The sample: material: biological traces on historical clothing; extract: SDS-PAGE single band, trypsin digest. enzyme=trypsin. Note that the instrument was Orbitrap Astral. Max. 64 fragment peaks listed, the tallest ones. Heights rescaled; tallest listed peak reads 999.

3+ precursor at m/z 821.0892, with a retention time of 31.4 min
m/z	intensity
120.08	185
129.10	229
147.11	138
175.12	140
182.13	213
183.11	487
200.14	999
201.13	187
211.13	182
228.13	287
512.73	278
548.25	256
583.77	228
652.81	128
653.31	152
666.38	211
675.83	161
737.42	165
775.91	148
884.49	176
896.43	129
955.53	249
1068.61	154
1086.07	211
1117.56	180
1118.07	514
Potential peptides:
* QVPAAQVHDSAM[+15.9949]AALAFAYASVVK (0.90)
PTMs: oxidation on M12 | Elemental formula: C110H173N29O33S | Theoretical neutral mass: 2460.2471 Da | Error: -0.6 ppm | Bond coverage: 7 of 23 | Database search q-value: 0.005 | Measured neutral mass: 2460.246 Da
Fragment annotation: {"Imm-F": 120.08, "y1-H2O": 129.10, "y1": 147.11, "a2": 200.14, "b2": 228.13, "b13-H2O++": 652.81, "b13-H2O++ isotope": 653.31, "y6": 666.38, "y7": 737.42, "y8": 884.49, "y9": 955.53, "y10": 1068.61, "y22++": 1117.56}